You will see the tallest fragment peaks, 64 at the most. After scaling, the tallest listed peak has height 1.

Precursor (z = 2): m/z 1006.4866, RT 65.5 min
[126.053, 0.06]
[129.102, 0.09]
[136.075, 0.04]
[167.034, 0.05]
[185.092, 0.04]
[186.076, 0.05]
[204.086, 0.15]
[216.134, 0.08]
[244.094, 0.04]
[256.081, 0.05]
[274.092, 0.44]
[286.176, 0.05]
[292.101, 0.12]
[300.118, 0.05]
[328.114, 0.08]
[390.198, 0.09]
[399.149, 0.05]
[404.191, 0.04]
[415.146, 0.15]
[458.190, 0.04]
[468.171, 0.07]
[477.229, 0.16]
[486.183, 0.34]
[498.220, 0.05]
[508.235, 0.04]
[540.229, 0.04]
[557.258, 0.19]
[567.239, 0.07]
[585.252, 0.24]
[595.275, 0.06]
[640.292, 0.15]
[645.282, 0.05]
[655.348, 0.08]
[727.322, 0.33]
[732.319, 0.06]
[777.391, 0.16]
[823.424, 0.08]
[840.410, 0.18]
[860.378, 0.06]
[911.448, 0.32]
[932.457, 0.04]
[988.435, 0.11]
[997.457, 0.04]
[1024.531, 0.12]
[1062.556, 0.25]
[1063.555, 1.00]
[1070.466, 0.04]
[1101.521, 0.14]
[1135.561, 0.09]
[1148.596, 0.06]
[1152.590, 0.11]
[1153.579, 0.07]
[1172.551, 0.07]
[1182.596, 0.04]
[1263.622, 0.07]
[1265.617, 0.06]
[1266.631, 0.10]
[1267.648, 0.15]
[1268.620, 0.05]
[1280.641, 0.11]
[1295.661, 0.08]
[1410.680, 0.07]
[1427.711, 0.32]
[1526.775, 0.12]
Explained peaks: 390.198 y3, 477.229 y4, 640.292 y5, 727.322 y6, 840.410 y7, 911.448 y8, 1024.531 y9, 1152.590 y10, 1280.641 y11, 1427.711 y12, 1526.775 y13, 185.092 b2, 300.118 b3, 415.146 b4, 486.183 b5, 585.252 b6, 732.319 b7, 860.378 b8, 988.435 b9, 1101.521 b10, 1172.551 b11, 244.094 y2-H2O, 1135.561 y10-NH3, 1263.622 y11-NH3, 1410.680 y12-NH3, 468.171 b5-H2O, 567.239 b6-H2O, 1268.620 b12-NH3, 458.190 a5, 557.258 a6, 216.134 int(SK), 328.114 int(PDD), 399.149 int(PDDA), 404.191 int(FQQ), 498.220 int(PDDAV), 136.075 imm. Y
Top candidate: SPDDAVFQQIALSYSKEN
Assignment confidence: very high, 99%
Elemental formula: C88H134N22O32; Theoretical neutral mass: 2010.9535 Da; Error: +2.6 ppm; Source protein: Carboxypeptidase D (CPD, O75976); Protein's organism: Homo sapiens; Neutral mass: 2010.959 Da; Residues whose order the peaks leave open: S1-P2, K16-N18

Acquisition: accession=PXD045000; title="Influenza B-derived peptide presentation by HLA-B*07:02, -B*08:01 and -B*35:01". Origin (species): Homo sapiens. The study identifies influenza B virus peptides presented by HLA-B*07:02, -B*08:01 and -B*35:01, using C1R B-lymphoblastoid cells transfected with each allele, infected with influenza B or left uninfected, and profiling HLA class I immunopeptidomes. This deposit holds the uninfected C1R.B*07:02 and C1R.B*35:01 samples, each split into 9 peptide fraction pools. Conditions of this sample: strain: C1R.B*07:02; material: B-lymphoblastoid cells; genotype: transfected with HLA-B*07:02; treatment: uninfected; extract: HLA class I peptides immunopurified with W6/32 antibody; fraction: pool 7. A protease was not used on the sample before the peptides were measured. Instrument for these spectra: Q Exactive.